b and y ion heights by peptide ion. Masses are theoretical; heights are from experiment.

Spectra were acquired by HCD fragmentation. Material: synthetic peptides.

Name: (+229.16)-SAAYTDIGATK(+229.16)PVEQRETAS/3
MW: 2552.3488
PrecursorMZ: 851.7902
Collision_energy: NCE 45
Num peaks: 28
106.050 1 y1
177.087 3 y2
317.202 54 b1
388.239 61 b2
459.276 81 b3
563.278 7 y5
622.340 37 b4
687.383 3 y10 2+
691.337 28 y6
723.387 14 b5
737.907 2 y11 2+
769.435 7 b11 2+
801.936 3 y13 2+
820.380 13 y7
838.414 100 b6
858.478 5 y14 2+
867.496 2 b13 2+
919.448 3 y8
951.498 11 b7
966.515 1 y16 2+
1008.520 16 b8
1016.501 36 y9
1079.557 10 b9
1180.605 5 b10
1373.759 2 y10
1474.806 2 y11
1602.865 3 y13
1715.949 2 y14

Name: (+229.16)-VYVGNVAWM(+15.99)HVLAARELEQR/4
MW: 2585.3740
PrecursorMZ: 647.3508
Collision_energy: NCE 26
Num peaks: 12
303.178 20 y2
552.288 40 y13 3+
575.967 20 y14 3+
592.841 20 y10 2+
661.370 80 y11 2+
734.888 40 y12 2+
762.075 20 b18 3+
762.435 100 b5
827.928 80 y13 2+
861.503 20 b6
863.446 60 y14 2+
932.540 40 b7

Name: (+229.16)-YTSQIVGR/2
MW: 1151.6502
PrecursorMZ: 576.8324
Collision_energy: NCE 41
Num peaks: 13
175.119 56 y1
232.140 14 y2
331.209 11 y3
393.234 24 b1
444.293 8 y4
494.281 17 b2
572.352 5 y5
581.313 28 b3
659.383 15 y6
709.372 100 b4
760.431 28 y7
822.456 33 b5
921.524 6 b6

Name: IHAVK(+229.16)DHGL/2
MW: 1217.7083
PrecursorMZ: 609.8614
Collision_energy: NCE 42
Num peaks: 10
251.150 100 b2
322.187 59 b3
326.182 39 y3
484.790 14 y7 2+
544.314 18 b8 2+
553.319 46 y8 2+
798.467 19 y5
893.541 8 b6
897.536 26 y6
968.573 61 y7

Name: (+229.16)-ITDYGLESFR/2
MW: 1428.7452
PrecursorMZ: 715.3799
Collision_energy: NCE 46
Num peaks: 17
175.119 76 y1
322.187 13 y2
343.254 34 b1
409.219 31 y3
436.219 2 y7 2+
444.302 12 b2
538.262 5 y4
559.329 100 b3
651.346 3 y5
708.367 5 y6
722.392 23 b4
779.414 57 b5
871.431 29 y7
892.498 7 b6
986.458 2 y8
1021.540 3 b7
1087.505 2 y9

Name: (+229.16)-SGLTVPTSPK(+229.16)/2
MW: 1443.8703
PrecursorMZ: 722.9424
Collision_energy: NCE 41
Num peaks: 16
317.202 16 b1
374.224 24 b2
376.276 20 y1
473.328 100 y2
487.308 45 b3
560.361 50 y3
588.355 100 b4
661.408 11 y4
687.424 53 b5
758.461 98 y5
784.477 2 b6
857.529 10 y6
885.524 5 b7
958.577 6 y7
972.556 6 b8
1128.683 3 y9

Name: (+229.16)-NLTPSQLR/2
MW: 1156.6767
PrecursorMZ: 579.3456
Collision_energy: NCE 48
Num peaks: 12
175.119 100 y1
288.203 10 y2
344.213 91 b1
416.262 5 y3
457.297 61 b2
503.294 3 y4
558.345 56 b3
600.346 19 y5
701.394 3 y6
742.430 9 b5
814.478 4 y7
870.488 1 b6

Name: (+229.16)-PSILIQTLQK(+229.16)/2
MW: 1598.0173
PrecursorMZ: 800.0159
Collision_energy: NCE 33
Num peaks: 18
327.223 3 b1
376.276 82 y1
414.255 48 b2
504.334 60 y2
527.339 84 b3
617.418 30 y3
640.423 100 b4
718.466 46 y4
753.507 71 b5
846.525 60 y5
881.566 31 b6
959.609 44 y6
982.613 18 b7
1072.693 36 y7
1095.698 10 b8
1185.777 7 y8
1223.756 13 b9
1272.809 6 y9

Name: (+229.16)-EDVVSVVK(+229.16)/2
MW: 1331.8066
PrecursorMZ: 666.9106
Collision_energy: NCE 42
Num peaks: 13
359.213 21 b1
376.276 44 y1
474.240 100 b2
475.344 23 y2
573.308 32 b3
574.413 7 y3
661.445 16 y4
672.377 18 b4
759.409 20 b5
760.513 5 y5
858.477 6 b6
957.545 4 b7
974.608 2 y7

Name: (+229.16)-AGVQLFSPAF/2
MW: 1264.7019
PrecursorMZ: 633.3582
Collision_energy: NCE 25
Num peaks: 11
166.086 2 y1
237.123 4 y2
334.176 88 y3
421.208 25 y4
457.297 4 b3
568.277 3 y5
585.356 11 b4
698.440 24 b5
845.508 39 b6
932.540 100 b7
1100.630 3 b9

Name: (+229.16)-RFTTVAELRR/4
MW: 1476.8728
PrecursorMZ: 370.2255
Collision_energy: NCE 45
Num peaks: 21
166.114 3 y2 2+
175.119 100 y1
193.639 20 b1 2+
222.656 49 y3 2+
267.173 3 b2 2+
287.177 2 y4 2+
317.697 6 b3 2+
322.696 13 y5 2+
331.220 2 y2
368.221 15 b4 2+
372.230 8 y6 2+
386.271 5 b1
417.755 7 b5 2+
422.754 4 y7 2+
444.304 2 y3
453.274 2 b6 2+
473.277 1 y8 2+
573.347 4 y4
644.384 3 y5
735.435 3 b4
834.503 1 b5